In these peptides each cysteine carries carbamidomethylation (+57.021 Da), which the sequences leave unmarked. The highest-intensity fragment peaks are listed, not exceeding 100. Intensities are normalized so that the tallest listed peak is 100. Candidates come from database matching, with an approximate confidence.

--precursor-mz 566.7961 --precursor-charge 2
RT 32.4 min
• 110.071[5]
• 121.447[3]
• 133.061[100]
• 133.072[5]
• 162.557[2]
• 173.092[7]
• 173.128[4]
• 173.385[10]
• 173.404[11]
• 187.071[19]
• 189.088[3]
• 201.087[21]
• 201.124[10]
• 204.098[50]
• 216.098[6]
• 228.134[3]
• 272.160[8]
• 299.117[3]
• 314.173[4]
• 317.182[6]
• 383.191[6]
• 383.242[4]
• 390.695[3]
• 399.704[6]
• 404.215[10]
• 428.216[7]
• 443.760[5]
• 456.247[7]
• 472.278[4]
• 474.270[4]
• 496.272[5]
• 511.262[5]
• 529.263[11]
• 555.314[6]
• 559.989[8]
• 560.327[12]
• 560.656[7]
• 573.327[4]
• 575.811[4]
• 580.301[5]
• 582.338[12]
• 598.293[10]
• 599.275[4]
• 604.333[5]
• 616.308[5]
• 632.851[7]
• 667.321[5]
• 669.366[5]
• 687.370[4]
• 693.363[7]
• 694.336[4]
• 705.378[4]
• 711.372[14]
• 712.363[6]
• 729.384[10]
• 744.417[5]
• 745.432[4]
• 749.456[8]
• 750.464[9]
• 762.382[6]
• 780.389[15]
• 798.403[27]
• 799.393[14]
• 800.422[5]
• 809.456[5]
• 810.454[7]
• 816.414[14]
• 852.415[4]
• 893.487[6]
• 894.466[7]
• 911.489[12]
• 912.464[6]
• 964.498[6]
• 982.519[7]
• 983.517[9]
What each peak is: y1 +N = 133.061, y2 +A = 204.098, y3 +L = 317.182, y4 +S = 404.215, y6 +SL = 604.333, y7 +T = 705.378, b2 +AE = 201.087, b3 +L = 314.173, b4 +N = 428.216, b5 +T = 529.263, b7 +SL = 729.384, b8 +S = 816.414, y2-NH3 = 187.071, y7-H2O = 687.370, b6-H2O = 598.293, b6-NH3 = 599.275, b7-H2O = 711.372, b7-NH3 = 712.363, b8-H2O = 798.403, b8-NH3 = 799.393, b9-H2O = 911.489, b9-NH3 = 912.464, b10-H2O = 982.519, b10-NH3 = 983.517, a2 = 173.092, int(SL-CO) = 173.128, int(TS) = 189.088, int(SL) = 201.124, int(NT) = 216.098, int(LN) = 228.134, int(SLA) = 272.160
Likeliest peptide: AELNTSLSLAN
Match confidence: firm
Modifications: none | Chemical formula: C47H81N13O19 | Theoretical neutral mass: 1131.5772 Da | Precursor mass error: +0.4 ppm | Matched intensity: 61% | From protein: Periplasmic oligopeptide-binding protein (oppA, A0A0D8FXN5) | Observed mass: 1131.578 Da | Cleavage: one end was not made by the enzyme

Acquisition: Sample: Ferrimicrobium acidiphilum DSM 19497. Recorded for this sample: run type: fraction series; strain: DSM 19497; material: cells; fraction: basic reverse phase fraction 07. The digesting enzyme was trypsin. Acquisition: HCD on Orbitrap Fusion.